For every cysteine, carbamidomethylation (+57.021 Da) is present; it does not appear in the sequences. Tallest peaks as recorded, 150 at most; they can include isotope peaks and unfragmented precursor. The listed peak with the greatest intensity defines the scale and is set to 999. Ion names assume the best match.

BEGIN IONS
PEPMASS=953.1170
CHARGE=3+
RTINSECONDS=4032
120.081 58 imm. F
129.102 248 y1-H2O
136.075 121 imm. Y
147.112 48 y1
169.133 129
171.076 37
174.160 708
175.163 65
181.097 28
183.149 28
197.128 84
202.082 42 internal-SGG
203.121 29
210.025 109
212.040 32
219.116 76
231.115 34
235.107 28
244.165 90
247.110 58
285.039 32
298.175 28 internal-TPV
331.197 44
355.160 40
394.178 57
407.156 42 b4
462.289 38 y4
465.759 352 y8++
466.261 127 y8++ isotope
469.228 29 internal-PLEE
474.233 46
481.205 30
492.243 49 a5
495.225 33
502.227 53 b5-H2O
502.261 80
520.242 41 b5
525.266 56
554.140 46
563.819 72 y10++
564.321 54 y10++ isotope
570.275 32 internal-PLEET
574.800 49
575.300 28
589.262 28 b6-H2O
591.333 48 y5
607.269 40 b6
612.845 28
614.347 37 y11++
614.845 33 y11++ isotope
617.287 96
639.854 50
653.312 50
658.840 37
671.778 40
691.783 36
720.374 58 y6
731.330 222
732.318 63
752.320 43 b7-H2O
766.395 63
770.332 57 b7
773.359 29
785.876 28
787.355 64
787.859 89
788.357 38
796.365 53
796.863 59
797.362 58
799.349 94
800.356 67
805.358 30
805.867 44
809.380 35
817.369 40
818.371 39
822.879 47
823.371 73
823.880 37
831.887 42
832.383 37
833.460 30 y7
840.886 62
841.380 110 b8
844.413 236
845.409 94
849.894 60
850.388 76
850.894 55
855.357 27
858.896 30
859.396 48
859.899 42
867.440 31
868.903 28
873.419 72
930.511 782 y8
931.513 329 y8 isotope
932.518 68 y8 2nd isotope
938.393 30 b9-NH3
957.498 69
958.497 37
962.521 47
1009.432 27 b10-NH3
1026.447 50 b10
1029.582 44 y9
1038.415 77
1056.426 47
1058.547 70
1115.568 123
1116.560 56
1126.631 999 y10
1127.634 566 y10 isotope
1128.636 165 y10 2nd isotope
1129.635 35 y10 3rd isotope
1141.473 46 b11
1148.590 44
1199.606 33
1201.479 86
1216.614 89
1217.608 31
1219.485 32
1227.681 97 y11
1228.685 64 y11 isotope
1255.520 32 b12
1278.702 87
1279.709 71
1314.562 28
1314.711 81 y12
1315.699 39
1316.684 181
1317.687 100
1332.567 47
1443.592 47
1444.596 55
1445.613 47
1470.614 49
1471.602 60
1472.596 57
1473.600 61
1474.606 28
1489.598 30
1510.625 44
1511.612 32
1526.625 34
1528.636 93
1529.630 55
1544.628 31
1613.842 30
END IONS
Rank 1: FGN[Deamidated]SLSYANADNSGGSSTPVPLEETTIK
Est. probability: 95%
Modifications: deamidation on N3; Formula: C122H189N31O48; Calculated mass: 2856.3301 Da; Precursor mass error: -0.3 ppm; Share of listed intensity explained: 44%; Bond coverage: 18 of 27; Source protein: Probable circularly permuted 1,3-beta-glucanase TOS1 (TOS1, A0A1D8PJA8); Location: 259-286; Measured neutral mass: 2856.329 Da; Order not shown by the fragments: F1-S4, N9-A10, S13-S16, T25-I27

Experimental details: Origin (species): Candida albicans. Proteomic identification of proteins carried by extracellular vesicles isolated from 48-h biofilms of Candida albicans, used to study the vesicles' roles in caspofungin tolerance, biofilm detachment and proteolytic activity. The deposited run covers vesicles from strain SC5314. Experimental condition: strain: SC5314; material: biofilm-derived extracellular vesicles; medium: RPMI 1640 with HEPES; time: 48 h biofilm growth. Peptides were produced with trypsin as the protease. Mass spectrometer used: Q Exactive HF.